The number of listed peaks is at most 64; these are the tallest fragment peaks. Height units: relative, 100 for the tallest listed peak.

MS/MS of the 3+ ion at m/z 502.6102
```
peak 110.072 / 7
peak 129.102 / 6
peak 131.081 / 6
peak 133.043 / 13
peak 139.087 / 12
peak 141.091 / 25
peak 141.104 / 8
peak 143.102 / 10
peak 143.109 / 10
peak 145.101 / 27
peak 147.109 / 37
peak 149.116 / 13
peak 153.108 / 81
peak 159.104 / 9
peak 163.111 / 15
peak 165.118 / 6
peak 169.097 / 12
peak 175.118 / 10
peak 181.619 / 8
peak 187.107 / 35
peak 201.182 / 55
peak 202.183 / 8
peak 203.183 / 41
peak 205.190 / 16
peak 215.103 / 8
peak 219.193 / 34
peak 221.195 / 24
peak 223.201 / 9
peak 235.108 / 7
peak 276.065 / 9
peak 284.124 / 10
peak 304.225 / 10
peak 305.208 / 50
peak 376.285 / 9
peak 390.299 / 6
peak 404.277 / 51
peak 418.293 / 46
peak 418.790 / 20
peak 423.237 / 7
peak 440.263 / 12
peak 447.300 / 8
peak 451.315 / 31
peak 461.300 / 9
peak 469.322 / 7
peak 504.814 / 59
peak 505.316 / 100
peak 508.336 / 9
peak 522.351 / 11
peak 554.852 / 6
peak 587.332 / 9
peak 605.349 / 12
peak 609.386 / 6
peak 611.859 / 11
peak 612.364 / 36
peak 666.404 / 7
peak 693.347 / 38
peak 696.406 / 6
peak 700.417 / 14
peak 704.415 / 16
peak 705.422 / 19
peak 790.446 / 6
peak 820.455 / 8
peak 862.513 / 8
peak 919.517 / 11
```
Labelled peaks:
451.32 → y1 +K[+304.2054]
522.35 → y2 +A
609.39 → y3 +S
666.40 → y4 +G
418.29 → b1 +[+304.2054]-L
693.35 → b3 +C[+57.0215]D
390.30 → a1
133.04 → imm. C(cam)
305.21 → intact tag
Putative peptide: [+304.2054]-LC[+57.0215]DFGSAK[+304.2054], fairly confident, 90%
Modifications: an iTRAQ 8-plex tag on the N-terminus, carbamidomethylation on C2 and an iTRAQ 8-plex tag on K8
Chemical formula: C52[13C]14H108N16[15N]2O19S
Precursor mass error: -5.4 ppm
Intensity explained: 17%
Neutral mass: 1504.809 Da
Order not shown by the fragments: C2-D3

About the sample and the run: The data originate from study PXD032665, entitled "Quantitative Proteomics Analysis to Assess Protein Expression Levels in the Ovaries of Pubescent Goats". Species sampled: Capra hircus. Conditions of this sample: strain: Anhui white goat; material: ovary; itraq mix: prepubertal and pubertal ovaries. The proteins were cleaved with trypsin. Analysis was carried out on Q Exactive HF.